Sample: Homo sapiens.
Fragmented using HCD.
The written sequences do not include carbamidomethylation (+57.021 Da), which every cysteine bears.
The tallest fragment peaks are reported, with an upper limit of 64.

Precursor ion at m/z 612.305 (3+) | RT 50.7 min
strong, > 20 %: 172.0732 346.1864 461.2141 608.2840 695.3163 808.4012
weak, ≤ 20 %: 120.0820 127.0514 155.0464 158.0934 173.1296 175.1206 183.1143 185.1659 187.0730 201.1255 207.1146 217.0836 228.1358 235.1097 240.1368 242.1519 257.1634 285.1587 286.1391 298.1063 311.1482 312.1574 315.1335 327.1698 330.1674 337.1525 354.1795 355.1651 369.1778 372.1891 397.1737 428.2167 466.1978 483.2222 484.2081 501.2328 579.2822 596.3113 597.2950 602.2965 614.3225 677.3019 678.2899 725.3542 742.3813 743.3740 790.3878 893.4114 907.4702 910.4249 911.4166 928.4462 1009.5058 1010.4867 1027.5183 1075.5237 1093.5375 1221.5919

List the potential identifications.
GNLSEIQGEVLSFDGNR
Conf.: 0.99

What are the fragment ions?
[(175.1206, "y1"), (346.1864, "y3"), (461.2141, "y4"), (608.2840, "y5"), (695.3163, "y6"), (808.4012, "y7"), (907.4702, "y8"), (1093.5375, "y10"), (1221.5919, "y11"), (172.0732, "b2"), (285.1587, "b3"), (372.1891, "b4"), (501.2328, "b5"), (614.3225, "b6"), (742.3813, "b7"), (928.4462, "b9"), (1027.5183, "b10"), (158.0934, "y1-NH3"), (677.3019, "y6-H2O"), (678.2899, "y6-NH3"), (790.3878, "y7-H2O"), (1075.5237, "y10-H2O"), (602.2965, "y11-H2O 2+"), (155.0464, "b2-NH3"), (354.1795, "b4-H2O"), (355.1651, "b4-NH3"), (483.2222, "b5-H2O"), (484.2081, "b5-NH3"), (596.3113, "b6-H2O"), (597.2950, "b6-NH3"), (725.3542, "b7-NH3"), (911.4166, "b9-NH3"), (1009.5058, "b10-H2O"), (1010.4867, "b10-NH3"), (257.1634, "a3"), (173.1296, "int(LS-CO)"), (183.1143, "int(LS-H2O)"), (187.0730, "int(GE)"), (201.1255, "int(LS)"), (207.1146, "int(SF-CO)"), (217.0836, "int(SE)"), (228.1358, "int(NL)"), (235.1097, "int(SF)"), (242.1519, "int(IQ)"), (312.1574, "int(LSE-H2O)"), (315.1335, "int(QGE)"), (330.1674, "int(LSE)"), (428.2167, "int(EIQG)"), (120.0820, "Imm-F")]

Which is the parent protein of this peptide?
BAG family molecular chaperone regulator 5 (BAG5, Q9UL15), residues 374 to 390.

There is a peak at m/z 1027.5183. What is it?
m/z: 1027.5183 | Ion: b10 | Description: the first 10 residues (GNLSEIQGEV), charge 1+